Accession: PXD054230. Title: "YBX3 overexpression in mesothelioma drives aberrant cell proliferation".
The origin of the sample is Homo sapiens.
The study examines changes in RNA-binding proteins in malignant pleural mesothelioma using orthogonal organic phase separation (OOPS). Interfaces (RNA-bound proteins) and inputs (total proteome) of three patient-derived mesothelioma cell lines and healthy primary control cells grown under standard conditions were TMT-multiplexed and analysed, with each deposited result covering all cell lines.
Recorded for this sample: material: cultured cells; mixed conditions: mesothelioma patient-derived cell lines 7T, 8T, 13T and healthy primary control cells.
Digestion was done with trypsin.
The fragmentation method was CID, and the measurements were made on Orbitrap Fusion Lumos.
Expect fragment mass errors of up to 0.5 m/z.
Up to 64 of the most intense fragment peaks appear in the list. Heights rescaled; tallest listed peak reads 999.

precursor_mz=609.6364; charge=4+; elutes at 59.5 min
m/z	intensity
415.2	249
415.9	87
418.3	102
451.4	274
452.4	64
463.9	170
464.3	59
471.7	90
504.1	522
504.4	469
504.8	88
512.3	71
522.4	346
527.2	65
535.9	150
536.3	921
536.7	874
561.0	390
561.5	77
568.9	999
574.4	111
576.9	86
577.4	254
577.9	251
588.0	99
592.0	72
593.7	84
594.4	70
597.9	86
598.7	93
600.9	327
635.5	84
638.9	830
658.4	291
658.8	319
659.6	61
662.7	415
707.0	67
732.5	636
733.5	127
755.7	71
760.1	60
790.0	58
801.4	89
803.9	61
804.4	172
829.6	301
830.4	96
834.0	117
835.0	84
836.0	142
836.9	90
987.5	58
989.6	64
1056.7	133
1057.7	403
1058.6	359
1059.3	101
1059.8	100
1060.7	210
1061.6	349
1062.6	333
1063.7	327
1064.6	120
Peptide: [+304.2071]-RPEK[+304.2071]PVPPPPPIAK[+304.2071]
Match confidence: high, 99%
Mods: a TMTpro tag on the N-terminus, a TMTpro tag on K4 and a TMTpro tag on K14 | Calculated mass: 2434.5246 Da | From protein: CD2-associated protein (CD2AP, Q9Y5K6) | Organism: Homo sapiens | Order not fixed by the main ion series: R1-V6
Peak assignments:
| m/z | ion |
|---|---|
| 568.9 | b10³⁺ |
| 536.7 | b9³⁺ |
| 638.9 | b12³⁺ |
| 732.5 | y4 |
| 504.4 | y2-H2O or b8³⁺ |
| 662.7 | b13³⁺ |
| 561.0 | y8²⁺ |
| 522.4 | y2 |
| 658.8 | y10²⁺ or b6²⁺ |
| 829.6 | y5 |
| 451.4 | y1 |
| 804.4 | b9²⁺ |
| 463.9 | y6²⁺ |
| 733.5 | y4 iso1 |
| 830.4 | y5 iso1 |
| 635.5 | y3 |
| 755.7 | b8²⁺ |
| 512.3 | y7²⁺ |
| 707.0 | b7²⁺ |
| 452.4 | y1 iso1 |